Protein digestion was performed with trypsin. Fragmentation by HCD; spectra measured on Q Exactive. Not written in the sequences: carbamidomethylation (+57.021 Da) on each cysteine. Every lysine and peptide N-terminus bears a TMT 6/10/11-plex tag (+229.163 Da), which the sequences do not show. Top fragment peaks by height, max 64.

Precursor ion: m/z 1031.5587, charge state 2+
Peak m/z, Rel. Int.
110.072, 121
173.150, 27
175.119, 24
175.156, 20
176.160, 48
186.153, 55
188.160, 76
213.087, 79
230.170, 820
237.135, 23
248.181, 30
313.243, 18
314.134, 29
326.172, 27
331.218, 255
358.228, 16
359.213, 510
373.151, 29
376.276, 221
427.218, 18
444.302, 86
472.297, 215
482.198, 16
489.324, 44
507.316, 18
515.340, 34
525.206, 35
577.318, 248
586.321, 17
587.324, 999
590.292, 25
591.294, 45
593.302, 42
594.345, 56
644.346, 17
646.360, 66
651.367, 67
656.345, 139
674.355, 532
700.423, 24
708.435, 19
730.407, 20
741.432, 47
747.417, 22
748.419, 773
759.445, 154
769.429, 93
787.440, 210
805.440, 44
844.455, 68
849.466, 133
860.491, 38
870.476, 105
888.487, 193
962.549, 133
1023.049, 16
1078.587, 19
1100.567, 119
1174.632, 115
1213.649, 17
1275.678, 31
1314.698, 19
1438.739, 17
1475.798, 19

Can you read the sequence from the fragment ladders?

Neutral precursor mass: 2061.103 Da, from m/z 1031.5587 at charge 2+.

We read the y series from the C-terminus, starting from water plus a proton (19.018):
y1 376.276: +357.258 = K(+229.16)
y 594.345: +218.069 = a gap that fits A + M(+15.99), or M + S (order open)
y 651.367: +57.022 = G
y 748.419: +97.052 = P
y 849.466: +101.047 = T
y 962.549: +113.083 = L/I
y 1174.632: +212.083 = a gap that fits D + P (order open)
y 1275.678: +101.046 = T
y 1475.798: +200.120 = a gap that fits L/I + S, or T + V (order open)
What is left from the last y ion to MH+: 586.31 = a gap, left open

Reading from the N-terminal end, the b series starts at a proton (1.007):
b1 359.213: +358.206 = E with the terminal +229.16
b2 472.297: +113.084 = L/I
b3 587.324: +115.027 = D
b4 674.355: +87.031 = S
b5 787.440: +113.085 = L/I
b6 888.487: +101.047 = T
b8 1100.567: +212.080 = a gap that fits D + P (order open)
b9 1213.649: +113.082 = L/I
b10 1314.698: +101.049 = T

Putting the steps together: ELDSLT{212.080}LTPG{218.069}K. This is not a full sequence. L stands for leucine or isoleucine, which have the same mass.

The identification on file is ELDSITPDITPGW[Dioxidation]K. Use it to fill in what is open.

212.080 Da is PD, whose residues add up to 212.080.
218.069 Da is W[Dioxidation], whose residues add up to 218.069.
Its calculated mass is 2061.104 Da, and the precursor gives 2061.103.

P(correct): 0.90
Annotated peaks:
* 213.09 = int PD
* 230.17 = intact tag
* 314.13 = int TPD
* 326.17 = int PDI
* 331.22 = a1
* 359.21 = b1
* 373.15 = int PGW[Dioxidation]
* 376.28 = y1
* 427.22 = int ITPD
* 444.30 = a2
* 472.30 = b2
* 577.32 = y2-NH3
* 587.32 = b3
* 594.35 = y2
* 646.36 = a4
* 651.37 = y3
* 656.35 = b4-H2O
* 674.36 = b4
* 730.41 = y4-H2O
* 748.42 = y4
* 759.45 = a5
* 769.43 = b5-H2O
* 787.44 = b5
* 849.47 = y5
* 860.49 = a6
* 870.48 = b6-H2O
* 888.49 = b6
* 962.55 = y6
* 1023.05 = precursor-NH3++
* 1100.57 = b8
* 1174.63 = y8
* 1213.65 = b9
* 1275.68 = y9
* 1314.70 = b10
* 1475.80 = y11